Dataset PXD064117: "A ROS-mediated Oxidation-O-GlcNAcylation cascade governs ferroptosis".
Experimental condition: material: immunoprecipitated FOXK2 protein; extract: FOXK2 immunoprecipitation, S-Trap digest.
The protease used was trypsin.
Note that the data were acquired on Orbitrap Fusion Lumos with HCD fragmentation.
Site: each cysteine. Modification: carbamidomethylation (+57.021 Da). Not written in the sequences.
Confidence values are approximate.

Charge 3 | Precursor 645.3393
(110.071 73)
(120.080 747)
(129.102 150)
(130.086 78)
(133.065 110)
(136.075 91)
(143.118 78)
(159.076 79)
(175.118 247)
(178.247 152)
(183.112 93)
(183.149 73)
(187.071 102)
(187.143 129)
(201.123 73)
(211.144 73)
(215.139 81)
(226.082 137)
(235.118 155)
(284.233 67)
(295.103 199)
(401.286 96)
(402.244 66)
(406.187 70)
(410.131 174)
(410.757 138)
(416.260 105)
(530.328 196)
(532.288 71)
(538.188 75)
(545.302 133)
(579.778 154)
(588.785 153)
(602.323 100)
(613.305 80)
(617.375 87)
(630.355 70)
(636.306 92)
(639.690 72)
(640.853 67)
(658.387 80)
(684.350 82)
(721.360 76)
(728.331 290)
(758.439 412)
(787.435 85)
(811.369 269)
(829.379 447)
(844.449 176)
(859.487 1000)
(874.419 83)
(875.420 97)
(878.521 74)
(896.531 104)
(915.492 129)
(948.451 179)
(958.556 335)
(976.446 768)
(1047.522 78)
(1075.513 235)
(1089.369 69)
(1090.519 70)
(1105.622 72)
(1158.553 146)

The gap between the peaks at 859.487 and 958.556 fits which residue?
The two peaks differ by 99.069; this matches valine (V), residue mass 99.068.

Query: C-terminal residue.
Arginine, R.

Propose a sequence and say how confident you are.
{"DAVRGNDTFVTLDEILR": "99%"}

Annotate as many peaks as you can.
120.080 is immonium F; 159.076 is a_2+; 175.118 is y_1+; 183.112 is int VT-H2O; 187.071 is b_2+; 187.143 is int TL-CO; 201.123 is int VT; 215.139 is int TL; 401.286 is y_3+; 406.187 is b_8-H2O++; 530.328 is y_4+; 579.778 is b_11-H2O++; 588.785 is b_11++; 613.305 is b_6+; 728.331 is b_7+; 758.439 is y_6+; 811.369 is b_8-H2O+; 829.379 is b_8+; 859.487 is y_7+; 948.451 is a_9+; 958.556 is y_8+; 976.446 is b_9+; 1047.522 is a_10+; 1075.513 is b_10+; 1105.622 is y_9+; 1158.553 is b_11-H2O+

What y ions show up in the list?
y1, y3, y4, y6, y7, y8 and y9.